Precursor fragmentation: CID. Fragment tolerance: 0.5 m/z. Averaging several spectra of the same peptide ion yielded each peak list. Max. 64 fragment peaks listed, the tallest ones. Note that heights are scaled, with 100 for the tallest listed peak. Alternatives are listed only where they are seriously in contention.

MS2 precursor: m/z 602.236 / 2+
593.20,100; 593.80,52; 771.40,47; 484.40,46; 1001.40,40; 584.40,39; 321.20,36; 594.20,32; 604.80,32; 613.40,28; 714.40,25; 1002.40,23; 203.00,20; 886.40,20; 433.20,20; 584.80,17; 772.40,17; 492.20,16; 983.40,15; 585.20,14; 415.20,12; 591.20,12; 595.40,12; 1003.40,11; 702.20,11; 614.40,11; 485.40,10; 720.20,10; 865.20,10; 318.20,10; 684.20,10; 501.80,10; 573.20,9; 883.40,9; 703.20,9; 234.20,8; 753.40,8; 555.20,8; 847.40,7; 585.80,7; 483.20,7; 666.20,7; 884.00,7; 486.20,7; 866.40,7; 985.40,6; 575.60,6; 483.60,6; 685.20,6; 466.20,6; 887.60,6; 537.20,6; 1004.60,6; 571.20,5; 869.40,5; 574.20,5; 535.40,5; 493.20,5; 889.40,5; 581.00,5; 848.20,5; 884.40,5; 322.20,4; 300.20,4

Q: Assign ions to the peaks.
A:
y2 +SK	234.20
y3 +S	321.20
y4 +Y	484.40
y5 +E	613.40
y6 +T	714.40
y7 +G	771.40
y8 +D	886.40
y9 +D	1001.40
b2 +SD	203.00
b3 +D	318.20
b4 +D	433.20
b6 +GT	591.20
b7 +E	720.20
b8 +Y	883.40
y4-H2O	466.20
y7-H2O	753.40
y8-NH3	869.40
y9-H2O	983.40
b3-H2O	300.20
b4-H2O	415.20
b6-H2O	573.20
b7-H2O	702.20
p-H2O++	593.20
y4 M+1	485.40
y5 M+1	614.40
y7 M+1	772.40
y8 M+1	887.60
y9 M+1	1002.40

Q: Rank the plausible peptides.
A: SDDDGTEYSSK - 0.99

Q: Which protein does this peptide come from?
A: Junction plakoglobin a (jupa, Q9PVF7), residues 37 to 47.

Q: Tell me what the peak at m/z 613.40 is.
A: It is y5 at m/z 613.40: the last 5 residues (EYSSK), charge 1+.

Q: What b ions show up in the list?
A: b2, b3, b4, b6, b7 and b8.